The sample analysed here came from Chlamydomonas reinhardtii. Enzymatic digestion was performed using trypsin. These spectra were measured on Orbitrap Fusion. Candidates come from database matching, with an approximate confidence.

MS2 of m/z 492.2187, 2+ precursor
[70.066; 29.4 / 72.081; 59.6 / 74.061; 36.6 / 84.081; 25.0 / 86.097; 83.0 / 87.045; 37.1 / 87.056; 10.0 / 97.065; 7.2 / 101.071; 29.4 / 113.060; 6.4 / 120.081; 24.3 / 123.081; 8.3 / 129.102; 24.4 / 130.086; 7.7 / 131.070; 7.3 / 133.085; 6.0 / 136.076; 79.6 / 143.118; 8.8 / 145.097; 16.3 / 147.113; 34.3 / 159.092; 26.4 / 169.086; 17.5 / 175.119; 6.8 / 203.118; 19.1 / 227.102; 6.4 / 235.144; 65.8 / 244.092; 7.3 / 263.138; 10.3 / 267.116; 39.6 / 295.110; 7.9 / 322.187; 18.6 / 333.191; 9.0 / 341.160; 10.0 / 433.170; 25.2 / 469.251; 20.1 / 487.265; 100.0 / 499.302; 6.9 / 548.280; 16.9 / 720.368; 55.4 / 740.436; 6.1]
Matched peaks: y1 (147.113), y2 (333.191), y4 (487.265), b2 (295.110), y1-H2O (129.102), y1-NH3 (130.086), b4-CH4SO (433.170), a2 (267.116), internal PGW (341.160), imm P (70.066), imm K-NH3 (84.081), imm F (120.081), imm W (159.092)
Leading candidate: M[Oxidation]FSDPGWK [99%]
Modified residues: oxidation on M1; Calculated monoisotopic mass: 982.4219 Da; Precursor error: +1.0 ppm; Share of listed intensity explained: 36%; Bond coverage: 4 of 7; Observed mass: 982.423 Da